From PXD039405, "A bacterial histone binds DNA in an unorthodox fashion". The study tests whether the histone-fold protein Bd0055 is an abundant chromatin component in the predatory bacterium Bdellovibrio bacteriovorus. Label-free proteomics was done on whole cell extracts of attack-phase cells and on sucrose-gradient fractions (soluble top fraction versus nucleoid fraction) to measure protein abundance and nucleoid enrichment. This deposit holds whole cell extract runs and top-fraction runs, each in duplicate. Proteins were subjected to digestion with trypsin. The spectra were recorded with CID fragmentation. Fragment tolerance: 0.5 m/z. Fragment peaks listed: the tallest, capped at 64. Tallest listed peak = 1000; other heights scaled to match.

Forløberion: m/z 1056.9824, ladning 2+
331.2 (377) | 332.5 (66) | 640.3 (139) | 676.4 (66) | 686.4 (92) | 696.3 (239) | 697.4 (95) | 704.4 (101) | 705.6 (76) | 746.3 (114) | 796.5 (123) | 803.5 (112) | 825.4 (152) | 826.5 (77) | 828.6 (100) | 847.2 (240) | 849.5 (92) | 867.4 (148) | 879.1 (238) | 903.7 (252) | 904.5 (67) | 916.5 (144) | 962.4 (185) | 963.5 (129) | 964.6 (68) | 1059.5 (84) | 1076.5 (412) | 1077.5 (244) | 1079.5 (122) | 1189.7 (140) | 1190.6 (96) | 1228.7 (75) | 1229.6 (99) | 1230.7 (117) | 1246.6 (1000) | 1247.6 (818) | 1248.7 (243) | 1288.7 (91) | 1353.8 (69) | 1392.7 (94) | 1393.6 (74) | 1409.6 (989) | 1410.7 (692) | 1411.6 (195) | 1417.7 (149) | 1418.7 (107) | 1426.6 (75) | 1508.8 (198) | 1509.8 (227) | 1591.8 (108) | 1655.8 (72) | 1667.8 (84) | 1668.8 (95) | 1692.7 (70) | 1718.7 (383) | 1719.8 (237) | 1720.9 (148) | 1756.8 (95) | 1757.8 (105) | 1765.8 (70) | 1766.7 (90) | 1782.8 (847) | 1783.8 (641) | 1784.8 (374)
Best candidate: GADITM[+15.9949]VYGINHESYDPSK
How sure: weak
Other candidates: GADLTM[+15.9949]VYGINHESYDPSK, weak
These differ only by I and L, which have the same mass.
Observed mass: 2111.950 Da
Ions assigned under the best match: {"y3": 331.2, "a7": 676.4, "b7-H2O": 686.4, "y6": 696.3, "y6 13C": 697.4, "b7": 704.4, "y7": 825.4, "y7 13C": 826.5, "y14²⁺": 828.6, "b8-H2O": 849.5, "b8": 867.4, "y15²⁺": 879.1, "y8": 962.4, "y8 13C": 963.5, "y9-NH3": 1059.5, "y9": 1076.5, "y9 13C": 1077.5, "y10": 1189.7, "y10 13C": 1190.6, "y11-H2O": 1228.7, "y11-NH3": 1229.6, "y11": 1246.6, "y11 13C": 1247.6, "b12": 1288.7, "y12-NH3": 1392.7, "y12-NH3 13C": 1393.6, "y12": 1409.6, "y12 13C": 1410.7, "b13": 1417.7, "b13 13C": 1418.7, "y13": 1508.8, "y13 13C": 1509.8, "y14": 1655.8, "b15": 1667.8, "b15 13C": 1668.8, "y15": 1756.8, "y15 13C": 1757.8, "b16-NH3": 1765.8, "b16-NH3 13C": 1766.7, "b16": 1782.8, "b16 13C": 1783.8}